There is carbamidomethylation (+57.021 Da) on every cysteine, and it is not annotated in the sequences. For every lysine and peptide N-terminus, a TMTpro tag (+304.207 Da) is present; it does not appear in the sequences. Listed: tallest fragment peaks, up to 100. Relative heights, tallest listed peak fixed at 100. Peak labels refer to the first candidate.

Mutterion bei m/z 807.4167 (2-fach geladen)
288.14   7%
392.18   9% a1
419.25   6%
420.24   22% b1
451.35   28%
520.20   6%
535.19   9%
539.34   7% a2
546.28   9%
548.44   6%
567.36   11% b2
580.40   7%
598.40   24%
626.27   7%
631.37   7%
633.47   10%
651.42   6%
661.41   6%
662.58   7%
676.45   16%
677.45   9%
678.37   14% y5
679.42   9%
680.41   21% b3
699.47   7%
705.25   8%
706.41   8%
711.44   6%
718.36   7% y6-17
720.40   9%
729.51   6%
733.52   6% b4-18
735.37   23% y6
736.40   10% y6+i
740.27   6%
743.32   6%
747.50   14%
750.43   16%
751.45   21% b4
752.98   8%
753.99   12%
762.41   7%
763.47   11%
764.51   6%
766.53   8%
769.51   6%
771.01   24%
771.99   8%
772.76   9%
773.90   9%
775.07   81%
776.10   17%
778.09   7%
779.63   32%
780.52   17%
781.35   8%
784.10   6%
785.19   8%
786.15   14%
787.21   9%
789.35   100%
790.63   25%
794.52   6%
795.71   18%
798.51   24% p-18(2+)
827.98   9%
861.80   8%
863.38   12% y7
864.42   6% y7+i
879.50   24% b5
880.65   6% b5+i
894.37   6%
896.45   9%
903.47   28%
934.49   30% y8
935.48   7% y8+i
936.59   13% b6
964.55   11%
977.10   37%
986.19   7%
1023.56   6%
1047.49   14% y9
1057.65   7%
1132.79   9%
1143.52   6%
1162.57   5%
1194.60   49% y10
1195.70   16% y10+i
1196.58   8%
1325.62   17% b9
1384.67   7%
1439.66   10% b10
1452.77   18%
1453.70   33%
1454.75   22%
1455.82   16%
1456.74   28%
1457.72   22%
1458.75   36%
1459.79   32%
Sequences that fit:
- N[+0.9840]FIAQGPYENR [98%]
Theoretical neutral mass: 1612.8170 Da
Mass error: +1.1 ppm
Share of listed intensity explained: 26%
Bonds covered: 8 of 10
From protein: V-type proton ATPase subunit B, brain isoform (ATP6V1B2, P21281)
Protein positions: 461-471
Observed mass: 1612.819 Da
Order taken from the database: P7-E9

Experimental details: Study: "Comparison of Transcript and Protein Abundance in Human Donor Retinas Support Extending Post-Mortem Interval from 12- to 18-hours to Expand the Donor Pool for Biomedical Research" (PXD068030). Sample: Homo sapiens. Recorded for this sample: material: retina (macular punch inferior to fovea); mixed in multiplex: post-mortem interval 12 h and 18 h, 7 donors; fraction: high pH fraction 21% acetonitrile. The proteins had been digested by trypsin. The instrument in this experiment was Orbitrap Eclipse; ions were fragmented by CID. Fragment tolerance: 0.5 m/z.